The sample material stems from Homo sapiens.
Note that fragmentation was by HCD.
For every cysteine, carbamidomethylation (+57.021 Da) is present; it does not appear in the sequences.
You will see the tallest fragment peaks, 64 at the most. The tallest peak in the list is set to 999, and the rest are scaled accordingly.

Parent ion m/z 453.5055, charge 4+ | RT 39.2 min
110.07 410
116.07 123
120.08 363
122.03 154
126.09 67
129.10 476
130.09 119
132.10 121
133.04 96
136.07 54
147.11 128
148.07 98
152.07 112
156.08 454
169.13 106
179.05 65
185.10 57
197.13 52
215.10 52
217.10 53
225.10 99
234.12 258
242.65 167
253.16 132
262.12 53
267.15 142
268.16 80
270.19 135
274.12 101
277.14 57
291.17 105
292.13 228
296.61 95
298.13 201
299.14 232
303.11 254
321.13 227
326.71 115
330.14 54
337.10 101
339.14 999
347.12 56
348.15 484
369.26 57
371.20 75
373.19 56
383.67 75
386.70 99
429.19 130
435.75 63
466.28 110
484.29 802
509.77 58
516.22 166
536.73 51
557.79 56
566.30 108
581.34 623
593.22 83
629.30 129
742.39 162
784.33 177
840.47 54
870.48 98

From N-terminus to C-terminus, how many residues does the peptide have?
15 residues in total.

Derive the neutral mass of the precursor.
The expression (m/z − 1.00728) × 4 evaluates to 1809.993 Da.

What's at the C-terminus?
Leucine or isoleucine (L/I).

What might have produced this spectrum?
LRVDPVNFKLLSHCL, probability 99%

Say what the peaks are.
110.07 immonium H, 120.08 immonium F, 132.10 y1, 133.04 immonium C(cam), 215.10 y3(2+), 242.65 b4(2+), 253.16 b2-NH3, 270.19 b2, 274.12 y2-H2O, 291.17 b5(2+), 292.13 y2, 369.26 b3, 371.20 int(RVD), 429.19 y3, 435.75 y7(2+), 466.28 b4-H2O, 484.29 b4, 516.22 y4, 557.79 y9-NH3(2+), 566.30 y9(2+), 581.34 b5, 629.30 y5, 742.39 y6, 870.48 y7